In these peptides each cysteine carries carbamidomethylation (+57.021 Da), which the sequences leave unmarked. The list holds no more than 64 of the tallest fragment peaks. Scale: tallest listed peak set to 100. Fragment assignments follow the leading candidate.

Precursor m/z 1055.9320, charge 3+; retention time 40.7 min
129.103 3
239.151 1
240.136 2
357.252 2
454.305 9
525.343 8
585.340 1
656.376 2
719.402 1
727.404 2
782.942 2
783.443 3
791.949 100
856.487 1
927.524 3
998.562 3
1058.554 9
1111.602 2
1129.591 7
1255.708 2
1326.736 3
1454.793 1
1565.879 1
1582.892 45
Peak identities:
* 129.10 = y1-H2O
* 357.25 = y3
* 454.31 = y4
* 525.34 = y5
* 727.40 = y7
* 782.94 = y16-H2O++
* 783.44 = y16-H2O++ isotope
* 791.95 = y16++
* 927.52 = y9
* 998.56 = y10
* 1255.71 = y13
* 1326.74 = y14
* 1454.79 = y15
* 1582.89 = y16
Assignment: KPEKTYGLRKEPRKQAGSLASLSDAPPLK, 90%
Mods: none | Molecular formula: C140H237N41O42 | Protein match: Centrosomal protein 43 (CEP43, O95684) | Protein positions: 262-290 | Residues the ladder does not order: K1-R13, G17-L19, S21-L22, S23-D24, P27-K29

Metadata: Sample organism: Homo sapiens. Dissociation method: HCD.